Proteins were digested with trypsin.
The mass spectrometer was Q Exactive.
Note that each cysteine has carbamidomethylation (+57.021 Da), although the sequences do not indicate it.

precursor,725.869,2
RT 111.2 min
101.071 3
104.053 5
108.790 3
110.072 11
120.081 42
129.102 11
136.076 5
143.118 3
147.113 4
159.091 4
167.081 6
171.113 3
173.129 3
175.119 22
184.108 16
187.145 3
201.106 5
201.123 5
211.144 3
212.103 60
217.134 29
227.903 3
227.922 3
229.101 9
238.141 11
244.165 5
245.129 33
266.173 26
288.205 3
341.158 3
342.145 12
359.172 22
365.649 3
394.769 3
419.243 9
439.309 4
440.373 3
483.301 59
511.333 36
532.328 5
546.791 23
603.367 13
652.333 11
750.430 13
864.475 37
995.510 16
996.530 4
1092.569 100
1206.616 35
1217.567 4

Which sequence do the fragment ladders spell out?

Precursor: m/z 725.869; charge: 2+; neutral mass: 1449.723 Da.

The y-ion series, read from the C-terminus, with a start of 19.018 (water plus a proton):
y1 175.119: +156.101 = R
y2 288.205: +113.086 = L/I
y3 419.243: +131.038 = M
y4 532.328: +113.085 = L/I
y5 603.367: +71.039 = A
y6 750.430: +147.063 = F
y7 864.475: +114.045 = N
y8 995.510: +131.035 = M
y9 1092.569: +97.059 = P
y10 1206.616: +114.047 = N
Going from the last y ion to the whole peptide (MH+): 244.11 = a gap (could be F + P, or L/I + M, in either order)

b ions read from the N-terminal end; the starting point is a proton (1.007):
b2 245.129: +244.122 = a gap (could be F + P, or L/I + M, in either order)
b3 359.172: +114.043 = N

Reading, N- to C-terminus: (244.122 Da)NPMNFALMLR (unresolved stretches are given as masses). Mass does not tell L from I, so L stands for either.

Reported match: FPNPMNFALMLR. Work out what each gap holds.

FP weighs 244.121, for the gap of 244.122.
Peptide mass: 1449.726 Da (calculated).

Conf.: 0.99
Ion assignments: y1 = 175.119, y2 = 288.205, y3 = 419.243, y4 = 532.328, y5 = 603.367, y6 = 750.430, y7 = 864.475, y8 = 995.510, y9 = 1092.569, y9++ = 546.791, y10 = 1206.616, y11++ = 652.333, b2 = 245.129, b3 = 359.172, b3-H2O = 341.158, b3-NH3 = 342.145, a2 = 217.134, int(PN-CO) = 184.108, int(PM-CO) = 201.106, int(PN) = 212.103, int(PM) = 229.101, M immonium = 104.053, F immonium = 120.081